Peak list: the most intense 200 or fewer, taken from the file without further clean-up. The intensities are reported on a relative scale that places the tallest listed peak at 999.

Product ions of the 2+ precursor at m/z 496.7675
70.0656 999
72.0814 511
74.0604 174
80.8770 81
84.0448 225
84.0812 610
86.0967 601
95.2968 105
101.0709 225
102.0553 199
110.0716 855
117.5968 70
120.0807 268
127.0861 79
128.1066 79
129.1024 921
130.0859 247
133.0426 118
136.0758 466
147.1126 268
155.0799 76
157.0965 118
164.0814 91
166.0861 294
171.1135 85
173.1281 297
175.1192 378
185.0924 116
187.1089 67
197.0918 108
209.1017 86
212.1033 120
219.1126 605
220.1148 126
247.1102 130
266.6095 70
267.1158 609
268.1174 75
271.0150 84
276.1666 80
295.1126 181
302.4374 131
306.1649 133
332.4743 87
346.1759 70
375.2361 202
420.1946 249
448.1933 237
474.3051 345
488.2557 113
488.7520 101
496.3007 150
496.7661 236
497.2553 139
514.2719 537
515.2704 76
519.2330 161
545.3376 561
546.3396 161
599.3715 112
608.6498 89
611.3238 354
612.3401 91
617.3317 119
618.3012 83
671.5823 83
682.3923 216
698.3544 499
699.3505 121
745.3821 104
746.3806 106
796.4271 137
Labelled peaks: 175.1192 y1+ +R, 276.1666 y2+ +T, 375.2361 y3+ +V, 474.3051 y4+ +V, 545.3376 y5+ +A, 682.3923 y6+ +H, 197.0918 b2+ +[+27.9949]-AP, 448.1933 b4+ +NH, 519.2330 b5+ +A, 618.3012 b6+ +V, 488.2557 parent-NH3++, 496.7661 parent++, 70.0656 P immonium, 72.0814 V immonium, 74.0604 T immonium, 110.0716 H immonium, 546.3396 y5+ 13C
Best match: [+27.9949]-APNHAVVTR [very likely, 85%]
Modifications: formylation on the N-terminus
Monoisotopic mass: 991.5199 Da
Matched intensity: 32%
Cleavages seen: 7 of 8
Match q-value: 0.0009
From protein: Serotransferrin (TF, P02787)
Observed mass: 991.520 Da
Residues whose order the peaks leave open: A1-P2

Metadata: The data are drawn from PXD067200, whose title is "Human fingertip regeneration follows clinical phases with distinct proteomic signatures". This sample is of Homo sapiens origin. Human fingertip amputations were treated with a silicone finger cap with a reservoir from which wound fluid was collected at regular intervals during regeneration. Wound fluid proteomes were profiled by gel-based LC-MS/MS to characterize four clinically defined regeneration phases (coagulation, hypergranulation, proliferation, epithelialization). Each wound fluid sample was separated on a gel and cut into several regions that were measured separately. Conditions of this sample: material: wound fluid; clinical group: fingertip amputation wound; treatment: silicone finger cap. Protease used: trypsin. Instrument: Q Exactive HF.